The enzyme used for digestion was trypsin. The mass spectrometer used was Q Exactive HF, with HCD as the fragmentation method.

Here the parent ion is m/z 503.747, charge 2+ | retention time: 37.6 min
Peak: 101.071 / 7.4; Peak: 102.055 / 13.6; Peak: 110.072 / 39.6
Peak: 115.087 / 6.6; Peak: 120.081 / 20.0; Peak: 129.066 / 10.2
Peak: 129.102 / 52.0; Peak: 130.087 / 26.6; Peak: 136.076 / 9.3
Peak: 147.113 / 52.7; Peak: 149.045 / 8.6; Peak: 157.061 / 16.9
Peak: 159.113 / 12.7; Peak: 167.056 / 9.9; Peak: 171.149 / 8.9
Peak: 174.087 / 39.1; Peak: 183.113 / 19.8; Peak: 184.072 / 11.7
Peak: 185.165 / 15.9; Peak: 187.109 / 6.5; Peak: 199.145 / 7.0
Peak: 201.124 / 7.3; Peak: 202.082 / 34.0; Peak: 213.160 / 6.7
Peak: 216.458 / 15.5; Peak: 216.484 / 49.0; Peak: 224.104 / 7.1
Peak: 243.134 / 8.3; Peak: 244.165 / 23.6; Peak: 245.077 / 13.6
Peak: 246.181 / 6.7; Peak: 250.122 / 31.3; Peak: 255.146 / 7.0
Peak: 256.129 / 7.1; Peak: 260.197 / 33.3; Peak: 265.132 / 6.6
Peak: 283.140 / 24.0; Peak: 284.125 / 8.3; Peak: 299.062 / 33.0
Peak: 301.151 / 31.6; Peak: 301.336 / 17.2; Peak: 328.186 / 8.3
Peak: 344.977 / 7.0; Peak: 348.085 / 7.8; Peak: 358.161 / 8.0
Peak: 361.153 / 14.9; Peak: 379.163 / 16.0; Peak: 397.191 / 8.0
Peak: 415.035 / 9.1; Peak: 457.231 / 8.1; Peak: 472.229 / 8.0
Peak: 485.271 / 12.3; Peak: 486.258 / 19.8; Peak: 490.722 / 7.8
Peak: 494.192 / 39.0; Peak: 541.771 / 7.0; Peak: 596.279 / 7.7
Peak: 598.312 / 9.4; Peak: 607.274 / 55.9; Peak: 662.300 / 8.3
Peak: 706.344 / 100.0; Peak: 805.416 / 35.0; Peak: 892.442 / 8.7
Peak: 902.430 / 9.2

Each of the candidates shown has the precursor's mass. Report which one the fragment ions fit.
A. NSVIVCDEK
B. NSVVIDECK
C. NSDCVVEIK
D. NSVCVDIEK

Option B.

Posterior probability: 0.99
Explained peaks:
Imm-E: 102.06
y1-H2O: 129.10
y1-NH3: 130.09
y1: 147.11
internal SV-CO: 159.11
internal VV-CO: 171.15
a2: 174.09
b2-H2O: 184.07
internal VI-CO: 185.17
internal SV: 187.11
internal VV: 199.15
b2: 202.08
internal VI: 213.16
internal DE: 245.08
y2: 250.12
b3-H2O: 283.14
b3-NH3: 284.13
b3: 301.15
internal VID: 328.19
internal DEC: 348.09
internal IDE: 358.16
y3-H2O: 361.15
y3: 379.16
internal VIDE: 457.23
y4: 494.19
y5: 607.27
y6: 706.34
y7: 805.42
y8: 892.44